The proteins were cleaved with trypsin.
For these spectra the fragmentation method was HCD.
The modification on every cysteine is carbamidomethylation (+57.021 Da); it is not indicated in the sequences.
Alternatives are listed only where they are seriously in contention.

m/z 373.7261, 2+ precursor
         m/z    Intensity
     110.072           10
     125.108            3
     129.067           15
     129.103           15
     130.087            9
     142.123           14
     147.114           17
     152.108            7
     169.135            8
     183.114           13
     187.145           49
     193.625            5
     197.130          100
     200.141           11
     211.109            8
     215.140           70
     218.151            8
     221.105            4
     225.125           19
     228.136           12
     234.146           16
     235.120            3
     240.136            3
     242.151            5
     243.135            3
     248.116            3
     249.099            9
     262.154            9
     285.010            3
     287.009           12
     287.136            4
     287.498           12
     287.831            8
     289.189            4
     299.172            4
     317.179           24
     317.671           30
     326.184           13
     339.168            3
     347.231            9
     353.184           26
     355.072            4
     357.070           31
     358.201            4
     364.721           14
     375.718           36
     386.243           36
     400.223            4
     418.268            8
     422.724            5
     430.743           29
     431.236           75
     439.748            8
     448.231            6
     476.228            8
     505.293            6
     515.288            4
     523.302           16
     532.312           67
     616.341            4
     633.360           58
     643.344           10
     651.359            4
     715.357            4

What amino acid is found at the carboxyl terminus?
Lysine (K)

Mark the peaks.
y1 +K 147.114; y2 +S 234.146; y3 +L 347.231; y4 +A 418.268; y5 +N 532.312; y6 +T 633.360; b2 +LT 215.140; b4 +NA 400.223; y1-H2O 129.103; y1-NH3 130.087; y5-NH3 515.288; b2-H2O 197.130; a2 187.145; parent-H2O++ 364.721; int TNA 287.136; int NAL 299.172

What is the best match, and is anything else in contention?
LTNALSK
Chance of being right: 0.99
Alternatives: n/a

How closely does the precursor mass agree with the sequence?
A theoretical m/z of 373.7240 puts the error at +5.7 ppm.

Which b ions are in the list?
b2 and b4.

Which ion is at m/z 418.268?
m/z 418.268 = y4; the last 4 residues (ALSK), charge 1+.

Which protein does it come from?
Dystrobrevin alpha (DTNA, Q9Y4J8), residues 299 to 305.